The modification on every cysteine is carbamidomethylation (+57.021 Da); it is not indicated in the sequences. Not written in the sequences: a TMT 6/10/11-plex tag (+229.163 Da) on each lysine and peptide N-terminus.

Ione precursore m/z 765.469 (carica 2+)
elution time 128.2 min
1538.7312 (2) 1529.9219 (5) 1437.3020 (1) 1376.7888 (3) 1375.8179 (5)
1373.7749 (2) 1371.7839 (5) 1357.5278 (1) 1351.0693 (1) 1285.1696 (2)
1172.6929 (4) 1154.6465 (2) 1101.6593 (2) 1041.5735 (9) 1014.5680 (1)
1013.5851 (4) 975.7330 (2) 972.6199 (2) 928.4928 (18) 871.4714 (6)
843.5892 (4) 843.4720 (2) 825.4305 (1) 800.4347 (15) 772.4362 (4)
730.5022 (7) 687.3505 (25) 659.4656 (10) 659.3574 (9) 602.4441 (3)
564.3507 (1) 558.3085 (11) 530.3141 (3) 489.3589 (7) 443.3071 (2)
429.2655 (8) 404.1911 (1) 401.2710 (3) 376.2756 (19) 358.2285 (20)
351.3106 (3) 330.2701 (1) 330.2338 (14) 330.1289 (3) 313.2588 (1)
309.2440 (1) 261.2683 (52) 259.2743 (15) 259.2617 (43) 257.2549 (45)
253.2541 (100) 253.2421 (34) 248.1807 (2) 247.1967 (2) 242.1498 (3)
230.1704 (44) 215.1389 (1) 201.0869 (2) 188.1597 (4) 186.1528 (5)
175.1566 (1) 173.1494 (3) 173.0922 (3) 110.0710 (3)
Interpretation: QAEELAGLIK, secure, 99%
Molecular formula: C63[13C]8H122N14[15N]2O20; Explained intensity: 42%; Source protein: 26S proteasome regulatory subunit N6 (MGAL_10B067305, A0A8B6CCJ8); Residues: 58-67; Species: Mytilus galloprovincialis; Measured neutral mass: 1528.923 Da; Residues whose order the peaks leave open: none
Annotation:
mz,ion
230.17,cleaved tag
242.15,int. LAG
330.13,int. AEE
330.23,a1
358.23,b1
376.28,y1
401.27,a2
429.27,b2
489.36,y2
530.31,a3
558.31,b3
602.44,y3
659.36,a4
659.47,y4
687.35,b4
730.50,y5
772.44,a5
800.43,b5
843.47,a6
843.59,y6
871.47,b6
928.49,b7
972.62,y7
1013.59,a8
1041.57,b8
1529.92,precursor

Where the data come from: Source organism: Mytilus galloprovincialis. Protease for the digest: trypsin. Instrument = LTQ Orbitrap Elite.